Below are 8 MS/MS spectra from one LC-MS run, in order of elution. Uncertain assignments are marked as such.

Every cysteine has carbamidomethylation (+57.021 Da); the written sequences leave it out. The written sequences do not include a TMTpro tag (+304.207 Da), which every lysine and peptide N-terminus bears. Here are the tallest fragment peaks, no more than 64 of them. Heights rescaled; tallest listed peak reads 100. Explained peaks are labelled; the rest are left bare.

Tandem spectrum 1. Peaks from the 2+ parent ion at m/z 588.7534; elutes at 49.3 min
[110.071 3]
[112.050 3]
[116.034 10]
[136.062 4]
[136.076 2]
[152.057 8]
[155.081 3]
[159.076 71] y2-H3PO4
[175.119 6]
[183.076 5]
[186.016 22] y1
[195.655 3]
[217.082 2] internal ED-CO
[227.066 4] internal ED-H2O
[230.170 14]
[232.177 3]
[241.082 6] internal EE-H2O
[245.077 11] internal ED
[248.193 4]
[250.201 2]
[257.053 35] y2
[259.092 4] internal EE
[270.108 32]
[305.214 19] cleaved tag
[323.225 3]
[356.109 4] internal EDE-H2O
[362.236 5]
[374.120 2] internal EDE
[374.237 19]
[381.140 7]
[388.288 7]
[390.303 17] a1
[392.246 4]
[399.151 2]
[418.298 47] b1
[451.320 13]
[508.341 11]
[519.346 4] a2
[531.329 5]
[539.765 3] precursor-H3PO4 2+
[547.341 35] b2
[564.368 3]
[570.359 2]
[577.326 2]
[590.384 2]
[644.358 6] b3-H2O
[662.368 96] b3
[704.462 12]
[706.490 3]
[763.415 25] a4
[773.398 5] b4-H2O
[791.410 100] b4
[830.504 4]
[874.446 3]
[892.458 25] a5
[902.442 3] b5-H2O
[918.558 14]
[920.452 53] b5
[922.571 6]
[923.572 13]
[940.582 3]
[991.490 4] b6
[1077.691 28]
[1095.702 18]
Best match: IEDEEAS(ph)
Confidence in the match: confident, 99%

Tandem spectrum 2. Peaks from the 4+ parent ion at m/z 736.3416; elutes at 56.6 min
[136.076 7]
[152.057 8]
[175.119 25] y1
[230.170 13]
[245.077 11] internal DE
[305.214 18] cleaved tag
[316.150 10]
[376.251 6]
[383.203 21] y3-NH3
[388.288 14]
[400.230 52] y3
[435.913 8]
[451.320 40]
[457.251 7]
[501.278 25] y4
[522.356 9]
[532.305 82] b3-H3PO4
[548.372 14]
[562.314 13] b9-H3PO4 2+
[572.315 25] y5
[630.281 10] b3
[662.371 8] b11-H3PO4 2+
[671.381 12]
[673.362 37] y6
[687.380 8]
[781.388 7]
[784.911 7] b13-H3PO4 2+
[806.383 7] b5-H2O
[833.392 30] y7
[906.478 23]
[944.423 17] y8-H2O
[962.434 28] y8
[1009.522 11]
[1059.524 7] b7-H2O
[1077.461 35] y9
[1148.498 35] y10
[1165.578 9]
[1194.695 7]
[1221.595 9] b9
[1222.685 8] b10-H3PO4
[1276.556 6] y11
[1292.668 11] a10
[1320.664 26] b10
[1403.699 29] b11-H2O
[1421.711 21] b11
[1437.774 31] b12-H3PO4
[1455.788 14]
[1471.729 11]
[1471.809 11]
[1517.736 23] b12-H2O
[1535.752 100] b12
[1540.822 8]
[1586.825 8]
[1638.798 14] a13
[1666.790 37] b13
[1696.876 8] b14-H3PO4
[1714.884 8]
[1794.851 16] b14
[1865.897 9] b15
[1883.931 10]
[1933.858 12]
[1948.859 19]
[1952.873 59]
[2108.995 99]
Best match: SGT(ph)PPRPGSVTNMQADECTATPQR
Confidence in the match: fairly confident, 85%
Runners-up: S(ph)GTPPRPGSVTNMQADECTATPQR, doubtful, 10%
These differ only in where the modification sits.

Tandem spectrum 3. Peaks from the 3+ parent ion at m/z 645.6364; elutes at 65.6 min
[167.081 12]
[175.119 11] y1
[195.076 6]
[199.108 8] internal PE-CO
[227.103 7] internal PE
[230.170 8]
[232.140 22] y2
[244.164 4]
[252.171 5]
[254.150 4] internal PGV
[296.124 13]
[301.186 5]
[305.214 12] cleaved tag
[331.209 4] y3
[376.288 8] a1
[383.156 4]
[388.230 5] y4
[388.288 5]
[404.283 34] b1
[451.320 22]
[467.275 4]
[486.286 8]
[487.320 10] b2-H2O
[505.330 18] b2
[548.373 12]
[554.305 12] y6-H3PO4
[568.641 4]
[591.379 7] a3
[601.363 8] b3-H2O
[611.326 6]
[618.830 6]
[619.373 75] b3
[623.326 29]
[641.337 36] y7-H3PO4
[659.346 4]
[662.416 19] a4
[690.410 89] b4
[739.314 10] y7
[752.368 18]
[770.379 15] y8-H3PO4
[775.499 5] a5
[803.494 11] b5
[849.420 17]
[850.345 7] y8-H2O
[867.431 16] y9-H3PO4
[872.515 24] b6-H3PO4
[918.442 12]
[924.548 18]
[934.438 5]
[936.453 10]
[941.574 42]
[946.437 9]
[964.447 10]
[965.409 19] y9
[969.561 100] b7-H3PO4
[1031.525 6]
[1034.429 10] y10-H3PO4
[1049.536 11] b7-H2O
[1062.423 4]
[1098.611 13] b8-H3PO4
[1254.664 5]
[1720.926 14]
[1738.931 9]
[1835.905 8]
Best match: VTNAIS(ph)PESS(ph)PGVGR
Confidence in the match: confident, 98%

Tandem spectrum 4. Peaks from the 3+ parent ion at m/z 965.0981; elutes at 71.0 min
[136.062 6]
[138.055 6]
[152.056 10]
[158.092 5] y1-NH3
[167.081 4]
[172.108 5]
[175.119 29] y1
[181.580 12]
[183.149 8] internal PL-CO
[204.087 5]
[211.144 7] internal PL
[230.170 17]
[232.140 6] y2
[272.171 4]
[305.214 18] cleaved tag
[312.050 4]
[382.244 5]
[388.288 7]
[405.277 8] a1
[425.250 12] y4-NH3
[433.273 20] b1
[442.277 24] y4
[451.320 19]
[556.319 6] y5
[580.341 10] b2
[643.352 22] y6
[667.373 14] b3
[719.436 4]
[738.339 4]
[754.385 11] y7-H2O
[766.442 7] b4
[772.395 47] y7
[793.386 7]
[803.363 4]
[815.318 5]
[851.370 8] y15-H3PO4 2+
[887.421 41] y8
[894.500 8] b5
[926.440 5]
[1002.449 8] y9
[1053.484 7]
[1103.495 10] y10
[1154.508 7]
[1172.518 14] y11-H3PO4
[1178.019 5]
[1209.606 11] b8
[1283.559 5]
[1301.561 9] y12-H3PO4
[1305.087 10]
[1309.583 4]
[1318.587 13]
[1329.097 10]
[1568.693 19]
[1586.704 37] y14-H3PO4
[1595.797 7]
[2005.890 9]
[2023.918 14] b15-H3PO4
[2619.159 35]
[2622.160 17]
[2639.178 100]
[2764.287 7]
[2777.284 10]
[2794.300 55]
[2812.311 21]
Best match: QFSVQAEDERES(ph)TDDESNPLGR
Confidence in the match: fairly confident, 95%

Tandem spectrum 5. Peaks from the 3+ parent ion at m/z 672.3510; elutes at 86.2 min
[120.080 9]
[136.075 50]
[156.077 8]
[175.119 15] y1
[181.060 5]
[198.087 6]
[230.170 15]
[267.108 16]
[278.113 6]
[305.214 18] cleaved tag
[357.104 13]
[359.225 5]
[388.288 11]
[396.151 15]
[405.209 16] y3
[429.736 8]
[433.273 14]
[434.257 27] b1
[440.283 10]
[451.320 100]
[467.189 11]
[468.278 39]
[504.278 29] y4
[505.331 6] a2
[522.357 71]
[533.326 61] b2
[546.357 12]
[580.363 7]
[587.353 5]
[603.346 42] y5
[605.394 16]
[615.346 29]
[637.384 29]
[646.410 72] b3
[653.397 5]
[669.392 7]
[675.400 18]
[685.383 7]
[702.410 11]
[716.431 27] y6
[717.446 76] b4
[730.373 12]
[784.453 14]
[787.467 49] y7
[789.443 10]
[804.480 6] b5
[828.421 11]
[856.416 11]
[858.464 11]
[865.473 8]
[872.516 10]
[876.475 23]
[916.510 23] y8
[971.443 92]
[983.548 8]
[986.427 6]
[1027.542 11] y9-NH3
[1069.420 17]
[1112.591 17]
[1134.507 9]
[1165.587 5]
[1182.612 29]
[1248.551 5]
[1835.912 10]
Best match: EVLASS(ph)QEALVVTER
Confidence in the match: fairly confident, 95%

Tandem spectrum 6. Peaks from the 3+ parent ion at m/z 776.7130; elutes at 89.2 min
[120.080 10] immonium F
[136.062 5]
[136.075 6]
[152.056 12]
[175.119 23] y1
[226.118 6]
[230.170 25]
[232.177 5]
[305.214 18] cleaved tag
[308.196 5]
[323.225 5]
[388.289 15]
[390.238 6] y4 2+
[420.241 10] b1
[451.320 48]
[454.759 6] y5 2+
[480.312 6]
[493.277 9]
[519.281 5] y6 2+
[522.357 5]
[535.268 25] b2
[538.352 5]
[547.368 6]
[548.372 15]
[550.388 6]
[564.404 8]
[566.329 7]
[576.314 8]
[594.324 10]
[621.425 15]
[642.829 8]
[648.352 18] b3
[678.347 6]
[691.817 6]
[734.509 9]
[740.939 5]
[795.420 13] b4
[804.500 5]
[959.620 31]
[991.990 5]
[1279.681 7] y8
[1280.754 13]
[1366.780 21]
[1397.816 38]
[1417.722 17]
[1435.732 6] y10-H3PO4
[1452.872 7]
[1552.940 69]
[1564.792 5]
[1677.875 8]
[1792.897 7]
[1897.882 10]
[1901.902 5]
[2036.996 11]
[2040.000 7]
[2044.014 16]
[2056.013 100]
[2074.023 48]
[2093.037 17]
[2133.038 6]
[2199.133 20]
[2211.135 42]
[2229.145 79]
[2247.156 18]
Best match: DDIFSS(ph)LEEEGKDR
Confidence in the match: tentative, 55%
Runners-up: DDIFS(ph)SLEEEGKDR, tentative, 40%
These differ only in where the modification sits.

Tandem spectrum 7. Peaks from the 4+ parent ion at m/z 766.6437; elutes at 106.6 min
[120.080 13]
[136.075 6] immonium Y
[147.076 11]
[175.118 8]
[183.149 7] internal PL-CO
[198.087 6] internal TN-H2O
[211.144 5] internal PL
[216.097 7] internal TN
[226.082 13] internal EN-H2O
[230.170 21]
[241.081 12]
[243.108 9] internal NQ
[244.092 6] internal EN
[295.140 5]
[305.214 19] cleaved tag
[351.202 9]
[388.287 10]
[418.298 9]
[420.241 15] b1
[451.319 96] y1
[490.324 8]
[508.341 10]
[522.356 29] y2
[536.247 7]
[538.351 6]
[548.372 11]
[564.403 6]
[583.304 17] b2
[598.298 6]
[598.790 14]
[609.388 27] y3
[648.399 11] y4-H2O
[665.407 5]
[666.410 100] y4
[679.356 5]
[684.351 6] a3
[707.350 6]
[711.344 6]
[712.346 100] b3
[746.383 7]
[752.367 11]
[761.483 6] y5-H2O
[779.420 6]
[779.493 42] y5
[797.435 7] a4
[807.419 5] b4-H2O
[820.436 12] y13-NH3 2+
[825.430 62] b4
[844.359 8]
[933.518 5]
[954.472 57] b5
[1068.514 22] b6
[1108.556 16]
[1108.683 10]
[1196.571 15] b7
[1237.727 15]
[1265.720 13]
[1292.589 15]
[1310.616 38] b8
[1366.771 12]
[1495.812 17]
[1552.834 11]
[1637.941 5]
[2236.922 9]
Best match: DYEIENQNPLAS(ph)PTNTLLGSAK
Confidence in the match: leaning, 80%
Runners-up: DYEIENQNPLASPT(ph)NTLLGSAK, doubtful, 10%; DYEIENQNPLASPTNT(ph)LLGSAK, doubtful, 5%
These differ only in where the modification sits.

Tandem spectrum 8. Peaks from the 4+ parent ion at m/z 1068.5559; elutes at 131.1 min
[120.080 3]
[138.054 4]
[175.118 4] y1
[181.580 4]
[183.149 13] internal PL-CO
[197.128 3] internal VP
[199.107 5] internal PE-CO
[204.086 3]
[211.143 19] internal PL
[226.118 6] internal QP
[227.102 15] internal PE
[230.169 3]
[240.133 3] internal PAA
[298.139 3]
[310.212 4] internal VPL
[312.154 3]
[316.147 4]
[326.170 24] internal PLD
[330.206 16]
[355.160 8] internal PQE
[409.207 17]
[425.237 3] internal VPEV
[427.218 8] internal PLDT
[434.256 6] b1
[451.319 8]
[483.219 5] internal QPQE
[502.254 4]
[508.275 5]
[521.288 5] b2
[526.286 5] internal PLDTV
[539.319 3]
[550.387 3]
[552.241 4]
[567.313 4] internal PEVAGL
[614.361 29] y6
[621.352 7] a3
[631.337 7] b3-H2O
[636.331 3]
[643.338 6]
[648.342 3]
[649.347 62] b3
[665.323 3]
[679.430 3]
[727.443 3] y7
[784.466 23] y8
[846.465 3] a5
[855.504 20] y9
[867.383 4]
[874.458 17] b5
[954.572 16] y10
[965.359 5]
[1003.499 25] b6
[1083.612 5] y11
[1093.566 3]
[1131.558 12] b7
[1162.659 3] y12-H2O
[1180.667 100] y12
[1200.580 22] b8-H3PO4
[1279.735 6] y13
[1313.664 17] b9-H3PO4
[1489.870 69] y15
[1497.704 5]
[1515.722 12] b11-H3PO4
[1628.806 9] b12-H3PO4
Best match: ESQPQEQS(ph)ISDILTTSQPLDTVPLVPEVAGLPAALSR
Confidence in the match: tentative, 60%
Runners-up: ESQPQEQSIS(ph)DILTTSQPLDTVPLVPEVAGLPAALSR, doubtful, 25%; something unlisted, doubtful, 15%
These differ only in where the modification sits.

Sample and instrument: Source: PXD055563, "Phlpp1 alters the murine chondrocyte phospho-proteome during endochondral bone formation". Biological source: Mus musculus. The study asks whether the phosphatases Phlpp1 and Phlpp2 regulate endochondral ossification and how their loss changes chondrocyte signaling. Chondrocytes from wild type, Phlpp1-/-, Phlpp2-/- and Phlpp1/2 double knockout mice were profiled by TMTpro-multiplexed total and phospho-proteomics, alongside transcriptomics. Conditions of this sample: material: chondrocytes; extract: phosphopeptide enriched (Fe-NTA); fraction: 10. Digestion enzyme: trypsin. Instrument for these spectra: Orbitrap Fusion Lumos.